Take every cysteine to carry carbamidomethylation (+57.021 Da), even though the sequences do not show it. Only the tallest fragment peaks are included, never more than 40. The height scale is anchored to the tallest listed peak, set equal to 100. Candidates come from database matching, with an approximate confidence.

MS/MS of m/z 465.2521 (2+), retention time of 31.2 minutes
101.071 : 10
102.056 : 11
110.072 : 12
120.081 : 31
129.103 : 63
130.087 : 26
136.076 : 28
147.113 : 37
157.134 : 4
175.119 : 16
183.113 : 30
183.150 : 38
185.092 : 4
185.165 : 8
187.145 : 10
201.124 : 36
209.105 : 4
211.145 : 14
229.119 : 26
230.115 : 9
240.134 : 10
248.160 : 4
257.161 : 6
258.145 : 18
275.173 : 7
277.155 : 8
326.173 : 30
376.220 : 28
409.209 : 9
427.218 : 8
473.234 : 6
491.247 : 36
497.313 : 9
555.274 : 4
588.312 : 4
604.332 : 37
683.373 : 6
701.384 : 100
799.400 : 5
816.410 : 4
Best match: IDPLDTQK - high, 99%
Modified residues: none; Calculated monoisotopic mass: 928.4866 Da; Error: +3.3 ppm; Cleavages seen: 7 of 7; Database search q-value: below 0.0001; Protein: V-type ATP synthase alpha chain (atpA, A0A0B7GUZ0); Measured neutral mass: 928.490 Da; Order not fixed by the main ion series: none
Fragment annotation:
101.071 : 10 "immonium Q"
102.056 : 11 "?"
110.072 : 12 "?"
120.081 : 31 "?"
129.103 : 63 "y1-H2O"
130.087 : 26 "y1-NH3"
136.076 : 28 "?"
147.113 : 37 "y1"
157.134 : 4 "?"
175.119 : 16 "?"
183.113 : 30 "?"
183.150 : 38 "internal-PL-CO"
185.092 : 4 "?"
185.165 : 8 "?"
187.145 : 10 "?"
201.124 : 36 "a2"
209.105 : 4 "?"
211.145 : 14 "internal-PL"
229.119 : 26 "b2"
230.115 : 9 "internal-TQ"
240.134 : 10 "?"
248.160 : 4 "?"
257.161 : 6 "y2-H2O"
258.145 : 18 "y2-NH3"
275.173 : 7 "y2"
277.155 : 8 "?"
326.173 : 30 "b3"
376.220 : 28 "y3"
409.209 : 9 "?"
427.218 : 8 "internal-PLDT"
473.234 : 6 "y4-H2O"
491.247 : 36 "y4"
497.313 : 9 "?"
555.274 : 4 "?"
588.312 : 4 "?"
604.332 : 37 "y5"
683.373 : 6 "y6-H2O"
701.384 : 100 "y6"
799.400 : 5 "?"
816.410 : 4 "y7"

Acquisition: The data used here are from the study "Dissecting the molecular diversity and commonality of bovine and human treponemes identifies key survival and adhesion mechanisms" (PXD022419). Sample details: material: cell pellet. The enzyme used for digestion was trypsin. Note that the instrument was Q Exactive.